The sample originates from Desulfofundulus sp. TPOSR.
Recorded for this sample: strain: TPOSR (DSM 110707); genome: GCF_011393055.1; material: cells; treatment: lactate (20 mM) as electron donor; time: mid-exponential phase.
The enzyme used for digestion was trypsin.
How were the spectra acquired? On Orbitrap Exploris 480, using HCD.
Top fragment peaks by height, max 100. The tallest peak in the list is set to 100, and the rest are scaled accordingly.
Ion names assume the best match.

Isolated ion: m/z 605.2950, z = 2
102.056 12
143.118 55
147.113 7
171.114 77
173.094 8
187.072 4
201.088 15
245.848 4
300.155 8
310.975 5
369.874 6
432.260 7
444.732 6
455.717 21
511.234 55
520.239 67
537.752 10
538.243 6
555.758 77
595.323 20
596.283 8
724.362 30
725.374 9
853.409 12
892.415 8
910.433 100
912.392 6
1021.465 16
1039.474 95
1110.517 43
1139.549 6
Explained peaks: imm E = 102.056; a2 = 143.118; y1 = 147.113; b2 = 171.114; internal AE-CO = 173.094; internal EG = 187.072; internal AE = 201.088; b3 = 300.155; y3 = 432.260; y7++ = 455.717; y8-H2O++ = 511.234; y8++ = 520.239; y9++ = 555.758; y4 = 595.323; p-H2O++ = 596.283; y5 = 724.362; y6 = 853.409; y7-H2O = 892.415; y7 = 910.433; y8-H2O = 1021.465; y8 = 1039.474; y9 = 1110.517
Possible sequences:
  VAEGEEYREK	0.99
Calculated mass: 1208.5673 Da; Precursor error: +6.7 ppm; Intensity explained: 93%; Protein match: Lon protease (lon, A0A1M6FKV4); Protein positions: 245-254; Measured neutral mass: 1208.575 Da